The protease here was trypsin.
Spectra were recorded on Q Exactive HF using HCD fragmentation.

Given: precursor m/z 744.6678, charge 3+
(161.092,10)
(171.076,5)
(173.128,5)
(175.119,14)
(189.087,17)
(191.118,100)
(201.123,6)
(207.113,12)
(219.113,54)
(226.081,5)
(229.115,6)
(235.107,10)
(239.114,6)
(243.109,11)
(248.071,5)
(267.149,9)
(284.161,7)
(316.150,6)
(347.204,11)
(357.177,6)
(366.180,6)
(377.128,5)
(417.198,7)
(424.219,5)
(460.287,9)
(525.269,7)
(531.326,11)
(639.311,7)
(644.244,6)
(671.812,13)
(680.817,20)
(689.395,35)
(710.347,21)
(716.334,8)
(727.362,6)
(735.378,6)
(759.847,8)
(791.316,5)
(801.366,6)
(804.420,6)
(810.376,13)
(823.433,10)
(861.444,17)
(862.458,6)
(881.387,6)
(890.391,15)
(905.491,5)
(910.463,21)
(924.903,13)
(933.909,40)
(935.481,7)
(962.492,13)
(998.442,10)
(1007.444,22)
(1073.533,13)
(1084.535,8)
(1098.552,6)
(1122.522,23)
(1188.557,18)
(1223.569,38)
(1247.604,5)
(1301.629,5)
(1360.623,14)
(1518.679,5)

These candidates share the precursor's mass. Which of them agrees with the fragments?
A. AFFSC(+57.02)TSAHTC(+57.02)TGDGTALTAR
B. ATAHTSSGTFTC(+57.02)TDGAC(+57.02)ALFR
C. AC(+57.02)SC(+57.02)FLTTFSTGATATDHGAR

Which one? A, AFFSC(+57.02)TSAHTC(+57.02)TGDGTALTAR. Totals of matched b and y ions: 20 for A, 1 for B and 2 for C.

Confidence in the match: 99%
Peak assignments: 191.12 -> a2 | 219.11 -> b2 | 933.91 -> y18²⁺ | 1223.57 -> y12 | 689.40 -> y7 | 1122.52 -> y11 | 1007.44 -> y19²⁺ | 680.82 -> y13²⁺ | 861.44 -> y9 | 890.39 -> y17²⁺ | 1360.62 -> y13 | 175.12 -> y1 | 810.38 -> y16²⁺ | 962.49 -> y10 | 671.81 -> y13-H2O²⁺ | 924.90 -> y18-H2O²⁺ | 207.11 -> internal FS-CO | 531.33 -> y5 | 347.20 -> y3 | 235.11 -> internal FS | 998.44 -> y19-H2O²⁺ | 460.29 -> y4 | 759.85 -> y15²⁺ | 716.33 -> y14²⁺ | 801.37 -> y16-H2O²⁺ | 804.42 -> y8 | 881.39 -> y17-H2O²⁺ | 239.11 -> internal HT | 366.18 -> b3 | 248.07 -> internal SC(+57.02)
Another precursor seems to contribute: TSIDYSIANTNYK (2+), giving 189.09 -> b2 | 417.20 -> b4 | 424.22 -> y3 | 525.27 -> y4 | 639.31 -> y5 | 710.35 -> y6 | 823.43 -> y7 | 910.46 -> y8 | 1073.53 -> y9 | 1188.56 -> y10 | 1301.63 -> y11